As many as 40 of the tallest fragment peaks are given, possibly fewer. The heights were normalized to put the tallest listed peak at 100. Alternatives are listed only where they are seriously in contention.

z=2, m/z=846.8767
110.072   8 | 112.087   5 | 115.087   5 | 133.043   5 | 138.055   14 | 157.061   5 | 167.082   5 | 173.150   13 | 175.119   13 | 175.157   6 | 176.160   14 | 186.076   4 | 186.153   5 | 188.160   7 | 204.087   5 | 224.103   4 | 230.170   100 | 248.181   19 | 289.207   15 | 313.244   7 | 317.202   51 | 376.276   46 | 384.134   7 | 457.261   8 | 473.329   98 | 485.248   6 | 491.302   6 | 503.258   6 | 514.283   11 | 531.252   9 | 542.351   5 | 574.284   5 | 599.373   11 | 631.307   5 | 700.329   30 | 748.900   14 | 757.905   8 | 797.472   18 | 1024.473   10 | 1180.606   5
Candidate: (+229.16)-SPC(+57.02)GS(+79.97)PTGS(+79.97)PK(+229.16) - almost certain
Formula: C59[13C]8H113N15[15N]2O27P2S | Explained intensity: 63% | Source protein: E3 ubiquitin-protein ligase CBL-B (CBLB, Q13191) | Protein positions: 521-531 | Order not fixed by the main ion series: P2-C3, S5-S9
Peak annotations: imm C(cam) = 133.043, tag ion = 230.170, a1 = 289.207, b1 = 317.202, y1 = 376.276, y2 = 473.329, y3-H3PO4 = 542.351, b3 = 574.284, y4-H3PO4 = 599.373, b4 = 631.307, b5-H3PO4 = 700.329, y6-H3PO4 = 797.472

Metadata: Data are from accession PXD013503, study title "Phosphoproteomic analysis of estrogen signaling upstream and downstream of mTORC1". The material is from Homo sapiens. Sample details: strain: MCF-7; material: cells; mixed conditions: estrogen; estrogen plus rapamycin. Measurements were performed with Q Exactive as the instrument.